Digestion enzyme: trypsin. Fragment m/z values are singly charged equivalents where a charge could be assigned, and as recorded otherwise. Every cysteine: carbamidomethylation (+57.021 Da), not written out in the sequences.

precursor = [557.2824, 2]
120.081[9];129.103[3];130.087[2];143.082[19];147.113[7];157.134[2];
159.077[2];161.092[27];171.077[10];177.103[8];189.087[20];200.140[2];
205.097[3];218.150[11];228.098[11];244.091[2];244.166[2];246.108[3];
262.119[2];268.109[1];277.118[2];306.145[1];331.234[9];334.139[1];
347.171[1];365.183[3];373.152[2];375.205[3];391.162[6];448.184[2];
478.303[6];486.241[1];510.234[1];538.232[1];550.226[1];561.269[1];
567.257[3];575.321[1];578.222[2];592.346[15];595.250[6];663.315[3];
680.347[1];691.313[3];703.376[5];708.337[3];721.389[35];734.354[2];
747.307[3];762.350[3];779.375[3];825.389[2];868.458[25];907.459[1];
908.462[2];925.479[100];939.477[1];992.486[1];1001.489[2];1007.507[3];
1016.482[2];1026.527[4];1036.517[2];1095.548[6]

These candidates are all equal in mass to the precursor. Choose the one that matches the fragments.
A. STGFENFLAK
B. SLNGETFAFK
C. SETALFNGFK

A fits best. In terms of matched b and y ions, the counts are 11 for A, 2 for B and 2 for C.

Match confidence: 99%
Peak annotations: 925.479 y8, 721.389 y6, 161.092 a2, 868.458 y7, 189.087 b2, 592.346 y5, 218.150 y2, 228.098 b3-H2O, 171.077 b2-H2O, 120.081 imm. F, 331.234 y3, 177.103 internal GF-CO, 147.113 y1, 391.162 internal FEN, 478.303 y4, 703.376 y6-H2O, 1026.527 y9, 129.103 y1-H2O, 205.097 internal GF, 246.108 b3, 375.205 internal NFL, 130.087 y1-NH3, 448.184 internal GFEN, 159.077 internal TG, 373.152 internal FEN-H2O, 262.119 internal NF, 277.118 internal FE, 200.140 y2-H2O, 244.091 internal EN, 575.321 y5-NH3, 538.232 internal FENF, 334.139 internal GFE, 306.145 internal TGF